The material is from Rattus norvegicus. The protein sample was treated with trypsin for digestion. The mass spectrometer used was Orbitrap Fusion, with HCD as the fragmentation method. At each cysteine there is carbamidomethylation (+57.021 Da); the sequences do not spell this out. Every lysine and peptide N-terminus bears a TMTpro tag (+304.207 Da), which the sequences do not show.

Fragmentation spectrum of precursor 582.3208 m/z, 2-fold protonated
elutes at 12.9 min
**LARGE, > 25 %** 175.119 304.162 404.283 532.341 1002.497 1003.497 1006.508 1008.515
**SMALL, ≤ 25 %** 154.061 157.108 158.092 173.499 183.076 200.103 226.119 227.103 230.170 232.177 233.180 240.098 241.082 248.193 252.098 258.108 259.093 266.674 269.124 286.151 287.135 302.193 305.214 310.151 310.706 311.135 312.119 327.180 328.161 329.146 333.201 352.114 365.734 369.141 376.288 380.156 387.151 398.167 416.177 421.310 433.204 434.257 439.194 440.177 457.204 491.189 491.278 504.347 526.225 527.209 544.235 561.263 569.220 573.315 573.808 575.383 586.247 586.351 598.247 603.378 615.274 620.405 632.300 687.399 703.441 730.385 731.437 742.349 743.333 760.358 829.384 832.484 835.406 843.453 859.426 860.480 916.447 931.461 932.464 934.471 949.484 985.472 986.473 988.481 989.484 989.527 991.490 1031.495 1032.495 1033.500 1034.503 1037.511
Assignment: VQAQEER (confidence 99%)
Mods: only the fixed ones | Calculated monoisotopic mass: 1162.6267 Da | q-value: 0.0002 | Source protein: Coronin-6 (Coro6, Q920J3) | Residues: 450-456 | Protein's organism: Rattus norvegicus | Observed mass: 1162.627 Da | Residues whose order the peaks leave open: none
Assigned peaks: 175.119: y1, 304.162: y2, 532.341: b2, 404.283: b1, 603.378: b3, 731.437: b4, 860.480: b5, 760.358: y6, 376.288: a1, 158.092: y1-NH3, 305.214: cleaved tag, 632.300: y5, 287.135: y2-NH3, 328.161: internal QAQ, 311.135: internal AQE-H2O, 561.263: y4, 743.333: y6-NH3, 575.383: a3, 573.315: parent-H2O²⁺, 286.151: y2-H2O, 544.235: y4-NH3, 832.484: a5, 703.441: a4, 433.204: y3, 989.527: b6, 416.177: y3-NH3, 457.204: internal QAQE, 504.347: a2, 742.349: y6-H2O, 615.274: y5-NH3, 586.351: b3-NH3, 157.108: y1-H2O, 369.141: internal QEE-H2O, 843.453: b5-NH3, 387.151: internal QEE, 329.146: internal AQE, 573.808: parent-NH3²⁺